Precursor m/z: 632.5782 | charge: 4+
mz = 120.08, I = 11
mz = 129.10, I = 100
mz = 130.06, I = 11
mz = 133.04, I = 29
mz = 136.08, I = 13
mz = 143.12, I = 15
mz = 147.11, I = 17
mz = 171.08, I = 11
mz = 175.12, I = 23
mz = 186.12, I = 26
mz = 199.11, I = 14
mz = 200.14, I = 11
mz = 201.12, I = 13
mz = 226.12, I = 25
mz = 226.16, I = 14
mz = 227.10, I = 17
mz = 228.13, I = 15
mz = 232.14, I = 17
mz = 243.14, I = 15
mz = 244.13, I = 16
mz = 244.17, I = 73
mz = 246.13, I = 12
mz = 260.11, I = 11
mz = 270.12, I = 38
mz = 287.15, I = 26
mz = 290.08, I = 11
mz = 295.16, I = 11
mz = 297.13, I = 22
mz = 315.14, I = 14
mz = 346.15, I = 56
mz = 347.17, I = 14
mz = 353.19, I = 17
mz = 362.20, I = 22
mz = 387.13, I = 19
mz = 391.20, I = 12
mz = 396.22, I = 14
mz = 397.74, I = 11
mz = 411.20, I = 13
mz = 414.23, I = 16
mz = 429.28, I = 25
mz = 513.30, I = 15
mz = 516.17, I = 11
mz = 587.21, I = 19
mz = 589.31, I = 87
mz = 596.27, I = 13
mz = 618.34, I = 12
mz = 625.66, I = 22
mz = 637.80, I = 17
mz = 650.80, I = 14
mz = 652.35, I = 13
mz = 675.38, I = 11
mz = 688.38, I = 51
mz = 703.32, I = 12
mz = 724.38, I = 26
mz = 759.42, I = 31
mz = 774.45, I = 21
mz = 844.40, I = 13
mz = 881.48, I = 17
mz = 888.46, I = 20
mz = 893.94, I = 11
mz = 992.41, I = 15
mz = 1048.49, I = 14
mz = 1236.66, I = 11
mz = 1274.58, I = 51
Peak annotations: 147.11 [y1] | 244.17 [y2] | 429.28 [y4] | 589.31 [y5] | 295.16 [y5 2+] | 688.38 [y6] | 759.42 [y7] | 888.46 [y8] | 1048.49 [y9] | 1274.58 [y11] | 637.80 [y11 2+] | 893.94 [y16 2+] | 315.14 [b2] | 129.10 [y1-H2O] | 226.16 [y2-H2O] | 297.13 [b2-H2O] | 411.20 [b3-NH3] | 652.35 [b5-H2O] | 724.38 [b6-NH3] | 362.20 [b6-H2O 2+] | 618.34 [b11-H2O 2+] | 287.15 [a2] | 186.12 [internal GK] | 199.11 [internal PE-CO] | 200.14 [internal KA] | 227.10 [internal PE] | 228.13 [internal IN] | 243.14 [internal NK] | 244.13 [internal DK] | 260.11 [internal VC(cam)] | 290.08 [internal EC(cam)] | 346.15 [internal C(cam)GK] | 387.13 [internal PEC(cam)] | 414.23 [internal GDKL] | 516.17 [internal PEC(cam)E] | 587.21 [internal PEC(cam)EA] | 133.04 [immonium C(cam)]
Putative peptide: QWINKAVGDKLPEC(cam)EAVC(cam)GKPK
Chance of being right: 0.99
Not ruled out: -
Modifications: carbamidomethylation on C14 and carbamidomethylation on C18
Molecular formula: C110H179N31O33S2
Theoretical neutral mass: 2526.2723 Da
Order taken from the database: Q1-W2, I3-A6, V7-L11, P12-E13, G19-K20

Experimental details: Species sampled: Homo sapiens. Experimental condition: clinical group: histologically normal; time: adult; material: gallbladder; extract: basic reversed-phase peptide fractionation; method: basic reversed-phase fractionation, LTQ Orbitrap Elite; fraction: 11. The digestion used trypsin. Fragmentation: HCD.